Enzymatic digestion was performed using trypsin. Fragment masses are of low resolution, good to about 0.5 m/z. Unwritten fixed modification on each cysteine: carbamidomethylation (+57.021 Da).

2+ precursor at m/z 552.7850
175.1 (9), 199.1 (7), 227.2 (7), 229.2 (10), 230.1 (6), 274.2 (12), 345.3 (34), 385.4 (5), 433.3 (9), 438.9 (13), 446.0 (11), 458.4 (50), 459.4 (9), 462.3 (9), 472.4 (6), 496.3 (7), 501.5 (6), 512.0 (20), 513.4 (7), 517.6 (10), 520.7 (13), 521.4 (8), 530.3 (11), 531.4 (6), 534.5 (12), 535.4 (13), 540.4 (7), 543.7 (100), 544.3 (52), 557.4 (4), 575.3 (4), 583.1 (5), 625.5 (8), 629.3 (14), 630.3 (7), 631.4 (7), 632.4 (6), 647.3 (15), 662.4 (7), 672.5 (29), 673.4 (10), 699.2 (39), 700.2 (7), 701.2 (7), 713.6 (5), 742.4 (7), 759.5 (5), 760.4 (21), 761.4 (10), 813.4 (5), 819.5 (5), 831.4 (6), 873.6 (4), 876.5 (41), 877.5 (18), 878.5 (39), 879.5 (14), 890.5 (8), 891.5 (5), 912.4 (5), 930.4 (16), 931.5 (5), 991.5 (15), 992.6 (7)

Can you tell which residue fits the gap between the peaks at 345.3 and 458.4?
It works out to 113.1, which fits leucine or isoleucine (L/I) (residue mass 113.1).

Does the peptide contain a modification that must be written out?
Yes, oxidation on M4.

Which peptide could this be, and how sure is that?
{"IDGM[+15.9949]DVLAVR": "high"}

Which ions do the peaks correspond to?
y1 = 175.1, y2 = 274.2, y3 = 345.3, y4 = 458.4, y5 = 557.4, y6 = 672.5, y7 = 819.5, y8 = 876.5, y8²⁺ = 438.9, y9 = 991.5, y9²⁺ = 496.3, b2 = 229.2, b4 = 433.3, b6 = 647.3, b7 = 760.4, b8 = 831.4, b9 = 930.4, y5-NH3 = 540.4, b5-H2O = 530.3, b6-H2O = 629.3, b7-H2O = 742.4, b8-H2O = 813.4, b9-H2O = 912.4, prec-H2O²⁺ = 543.7, y4 M+1 = 459.4, b6-H2O M+1 = 630.3, y6 M+1 = 673.4, b7 M+1 = 761.4, y8 M+1 = 877.5, b9 M+1 = 931.5, y9 M+1 = 992.6

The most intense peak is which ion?
The ion prec-H2O²⁺ gives the peak at m/z 543.7; it corresponds to the whole peptide after loss of water.